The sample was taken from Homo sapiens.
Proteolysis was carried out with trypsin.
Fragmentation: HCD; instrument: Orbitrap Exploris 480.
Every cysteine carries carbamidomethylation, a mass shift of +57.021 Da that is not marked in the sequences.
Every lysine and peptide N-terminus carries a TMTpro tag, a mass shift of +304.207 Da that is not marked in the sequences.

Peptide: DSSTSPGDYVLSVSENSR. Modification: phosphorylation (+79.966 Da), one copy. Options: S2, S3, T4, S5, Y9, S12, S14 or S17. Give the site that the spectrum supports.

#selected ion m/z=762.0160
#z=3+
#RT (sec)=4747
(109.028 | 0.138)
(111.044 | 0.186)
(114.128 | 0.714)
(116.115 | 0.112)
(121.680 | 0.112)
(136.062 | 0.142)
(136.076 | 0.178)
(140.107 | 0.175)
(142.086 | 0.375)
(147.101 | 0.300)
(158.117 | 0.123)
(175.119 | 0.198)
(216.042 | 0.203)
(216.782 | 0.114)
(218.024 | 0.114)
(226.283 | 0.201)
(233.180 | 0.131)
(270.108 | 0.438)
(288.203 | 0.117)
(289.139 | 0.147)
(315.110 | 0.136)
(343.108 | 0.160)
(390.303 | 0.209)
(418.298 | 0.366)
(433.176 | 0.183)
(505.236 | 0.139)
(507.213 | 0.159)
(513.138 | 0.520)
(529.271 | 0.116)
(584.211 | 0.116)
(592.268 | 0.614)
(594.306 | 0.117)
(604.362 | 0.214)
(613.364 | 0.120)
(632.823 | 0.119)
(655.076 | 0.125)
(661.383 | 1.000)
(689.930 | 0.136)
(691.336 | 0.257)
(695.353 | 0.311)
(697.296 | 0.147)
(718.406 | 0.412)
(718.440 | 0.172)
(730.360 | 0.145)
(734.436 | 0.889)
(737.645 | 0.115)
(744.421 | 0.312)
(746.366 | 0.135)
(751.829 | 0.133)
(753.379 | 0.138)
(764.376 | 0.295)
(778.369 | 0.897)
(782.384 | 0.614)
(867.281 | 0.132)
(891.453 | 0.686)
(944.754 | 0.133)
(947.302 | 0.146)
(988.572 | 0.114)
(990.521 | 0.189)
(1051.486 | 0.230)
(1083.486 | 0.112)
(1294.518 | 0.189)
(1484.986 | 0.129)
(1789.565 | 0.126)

The ion evidence from y7 at 778.369, y8 at 891.453 and y9 at 990.521 matches a modified Y9 and not a modification on S12. y13^2 at 751.829, b5 at 782.384 and b8 at 1051.486 can be matched with the modification on Y9, but not with it on S5. Y9, not T4, is consistent with b4 at 695.353, b5 at 782.384 and b8 at 1051.486. The modified residue is Y9: DSSTSPGDY(ph)VLSVSENSR.

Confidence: 0.99
Ions assigned:
immonium Y	136.076
y1	175.119
immonium Y(ph)	216.042
internal-PGD	270.108
y4	505.236
internal-PGDY(ph)	513.138
y5	592.268
b3	594.306
y6	691.336
b4	695.353
y13^2	751.829
b5-H2O	764.376
y7	778.369
b5	782.384
y8	891.453
y9	990.521
b8	1051.486
b9	1294.518